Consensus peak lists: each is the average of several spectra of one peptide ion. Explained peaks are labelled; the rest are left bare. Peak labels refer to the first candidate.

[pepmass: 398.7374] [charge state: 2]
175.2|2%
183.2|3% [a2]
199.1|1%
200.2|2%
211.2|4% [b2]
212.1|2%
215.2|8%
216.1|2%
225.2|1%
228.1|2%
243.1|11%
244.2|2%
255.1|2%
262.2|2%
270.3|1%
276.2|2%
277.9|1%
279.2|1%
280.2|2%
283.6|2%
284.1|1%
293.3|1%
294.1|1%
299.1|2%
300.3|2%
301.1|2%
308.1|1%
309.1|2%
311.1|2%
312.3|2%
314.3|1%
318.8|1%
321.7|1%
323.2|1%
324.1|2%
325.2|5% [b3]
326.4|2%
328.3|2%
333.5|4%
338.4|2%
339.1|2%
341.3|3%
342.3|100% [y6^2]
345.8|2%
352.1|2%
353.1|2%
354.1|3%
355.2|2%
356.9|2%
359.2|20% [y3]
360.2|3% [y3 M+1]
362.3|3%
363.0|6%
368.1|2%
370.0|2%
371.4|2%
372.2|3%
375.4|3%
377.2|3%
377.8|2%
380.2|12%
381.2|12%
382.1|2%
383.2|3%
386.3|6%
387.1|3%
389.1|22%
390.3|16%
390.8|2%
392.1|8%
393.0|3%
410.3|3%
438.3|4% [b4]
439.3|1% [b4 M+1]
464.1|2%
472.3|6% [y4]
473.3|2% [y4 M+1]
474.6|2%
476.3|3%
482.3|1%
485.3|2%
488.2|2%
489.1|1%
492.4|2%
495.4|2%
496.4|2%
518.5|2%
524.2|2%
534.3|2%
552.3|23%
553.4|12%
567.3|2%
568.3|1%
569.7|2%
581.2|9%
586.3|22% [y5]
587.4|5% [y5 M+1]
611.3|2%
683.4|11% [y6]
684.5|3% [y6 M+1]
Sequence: IPNLPSR
Est. probability: 0.99
Calculated mass: 795.4603 Da
Bonds covered: 4 of 6
Source protein: Eukaryotic translation initiation factor 4 gamma (tif471, Q10475)
Protein positions: 1224-1230
Order taken from the database: P5-R7

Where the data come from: Sample origin: Schizosaccharomyces pombe. Fragmentation type: CID. Fragments were measured at unit resolution, so match them within 0.5 m/z.